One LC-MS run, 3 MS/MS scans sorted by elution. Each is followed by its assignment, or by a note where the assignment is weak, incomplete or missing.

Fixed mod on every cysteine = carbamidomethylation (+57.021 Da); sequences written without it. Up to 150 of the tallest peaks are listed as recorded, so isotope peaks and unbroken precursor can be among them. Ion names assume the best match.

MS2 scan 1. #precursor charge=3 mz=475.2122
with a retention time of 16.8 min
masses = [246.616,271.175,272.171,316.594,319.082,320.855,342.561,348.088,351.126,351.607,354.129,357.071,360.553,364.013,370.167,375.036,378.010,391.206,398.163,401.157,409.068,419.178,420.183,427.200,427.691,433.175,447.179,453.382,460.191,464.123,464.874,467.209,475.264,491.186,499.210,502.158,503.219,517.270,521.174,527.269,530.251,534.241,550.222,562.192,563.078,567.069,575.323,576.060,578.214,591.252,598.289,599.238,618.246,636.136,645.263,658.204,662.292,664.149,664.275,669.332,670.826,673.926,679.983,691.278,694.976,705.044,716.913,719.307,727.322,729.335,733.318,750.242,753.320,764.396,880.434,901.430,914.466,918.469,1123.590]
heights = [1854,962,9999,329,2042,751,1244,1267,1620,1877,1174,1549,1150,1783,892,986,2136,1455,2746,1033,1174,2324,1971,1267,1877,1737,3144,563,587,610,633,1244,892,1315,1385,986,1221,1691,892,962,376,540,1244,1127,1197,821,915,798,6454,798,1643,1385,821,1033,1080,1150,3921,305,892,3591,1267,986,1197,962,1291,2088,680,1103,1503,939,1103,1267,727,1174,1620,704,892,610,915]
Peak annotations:
272.171  y2
370.167  y3-NH3
419.178  a4
447.179  b4
534.241  y4
550.222  a5
578.214  b5
591.252  y5
598.289  y6-CH4SO
645.263  y6-NH3
662.292  y6
669.332  y7-CH4SO
733.318  y7
Match: DHGHMLAAGM[Oxidation]DPR
Assignment confidence: 99%
Modified residues: oxidation on M10
Molecular formula: C57H90N20O19S2
Monoisotopic mass: 1422.6133 Da
Measured neutral mass: 1422.615 Da
Stretches of unproven order: D1-H4, M10-D11, P12-R13

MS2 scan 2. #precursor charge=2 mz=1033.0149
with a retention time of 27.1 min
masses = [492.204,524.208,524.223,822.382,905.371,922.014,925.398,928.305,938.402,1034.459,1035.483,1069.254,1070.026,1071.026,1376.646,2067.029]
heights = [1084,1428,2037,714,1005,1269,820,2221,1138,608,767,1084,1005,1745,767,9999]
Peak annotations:
524.208  b5
822.382  b8
1376.646  b13
Match: DAAHEIANDPDVKEAGTAIK
Assignment confidence: 60%
Measured neutral mass: 2064.015 Da

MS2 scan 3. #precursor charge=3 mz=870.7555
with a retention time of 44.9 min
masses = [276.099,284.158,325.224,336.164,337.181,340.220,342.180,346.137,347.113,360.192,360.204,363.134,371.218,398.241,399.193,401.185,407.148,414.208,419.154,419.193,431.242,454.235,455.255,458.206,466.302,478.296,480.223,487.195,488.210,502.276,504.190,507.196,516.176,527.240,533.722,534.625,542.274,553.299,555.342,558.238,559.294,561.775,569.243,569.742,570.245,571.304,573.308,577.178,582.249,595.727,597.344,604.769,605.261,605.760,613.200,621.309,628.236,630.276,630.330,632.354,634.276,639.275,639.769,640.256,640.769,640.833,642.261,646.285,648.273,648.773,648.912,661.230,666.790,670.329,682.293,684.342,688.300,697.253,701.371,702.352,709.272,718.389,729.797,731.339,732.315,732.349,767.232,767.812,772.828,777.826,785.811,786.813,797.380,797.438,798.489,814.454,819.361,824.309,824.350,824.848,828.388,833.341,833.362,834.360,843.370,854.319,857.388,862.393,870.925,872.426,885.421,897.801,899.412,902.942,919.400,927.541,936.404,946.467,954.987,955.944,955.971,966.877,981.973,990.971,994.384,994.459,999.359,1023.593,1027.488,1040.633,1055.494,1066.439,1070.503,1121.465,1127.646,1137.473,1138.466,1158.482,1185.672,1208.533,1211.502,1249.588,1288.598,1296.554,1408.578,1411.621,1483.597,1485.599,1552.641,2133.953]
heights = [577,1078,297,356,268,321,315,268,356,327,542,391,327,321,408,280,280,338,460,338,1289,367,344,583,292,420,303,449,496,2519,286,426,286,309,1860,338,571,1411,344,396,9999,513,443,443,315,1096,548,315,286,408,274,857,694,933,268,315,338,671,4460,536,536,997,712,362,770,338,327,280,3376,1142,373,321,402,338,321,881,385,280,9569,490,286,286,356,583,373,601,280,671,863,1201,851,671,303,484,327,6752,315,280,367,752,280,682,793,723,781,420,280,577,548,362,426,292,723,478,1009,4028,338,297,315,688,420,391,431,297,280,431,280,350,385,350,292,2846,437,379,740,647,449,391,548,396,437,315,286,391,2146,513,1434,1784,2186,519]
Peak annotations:
276.099  internal-GM[Oxidation]A
284.158  b3
360.204  y3
363.134  internal-SMGS
414.208  y4-NH3
431.242  y4
454.235  b5-H2O
502.276  y5
542.274  y6-NH3
553.299  b6-H2O
559.294  y6
571.304  b6
630.330  y7
684.342  y8-NH3
701.371  y8
731.339  b7
797.438  y9-NH3
814.454  y9
862.393  b8
919.400  b9
927.541  y10
1023.593  y11-NH3
1040.633  y11
1066.439  b10
1127.646  y12
1137.473  b11
1138.466  b11 iso1
1208.533  b12
1408.578  b14-H2O
1483.597  b15
1552.641  b16-H2O
Match: SPVSTVCMGM[Oxidation]AASMGSLLLAAGAAGQR
Assignment confidence: 98%
Modified residues: oxidation on M10
Molecular formula: C106H184N32O36S4
Monoisotopic mass: 2609.2434 Da
Measured neutral mass: 2609.245 Da
Stretches of unproven order: S1-V3, S4-V6, S13-G15, G25-R27

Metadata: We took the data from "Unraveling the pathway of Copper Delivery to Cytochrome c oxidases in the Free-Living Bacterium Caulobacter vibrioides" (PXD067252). The sample derives from Caulobacter vibrioides NA1000. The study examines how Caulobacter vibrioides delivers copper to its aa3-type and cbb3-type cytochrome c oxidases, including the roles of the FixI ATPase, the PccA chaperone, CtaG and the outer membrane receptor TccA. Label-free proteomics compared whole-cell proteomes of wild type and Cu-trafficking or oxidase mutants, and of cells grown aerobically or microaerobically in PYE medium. Recorded for this sample: strain: NA1000; material: whole cells. The sample was digested using trypsin. Instrument: timsTOF Pro.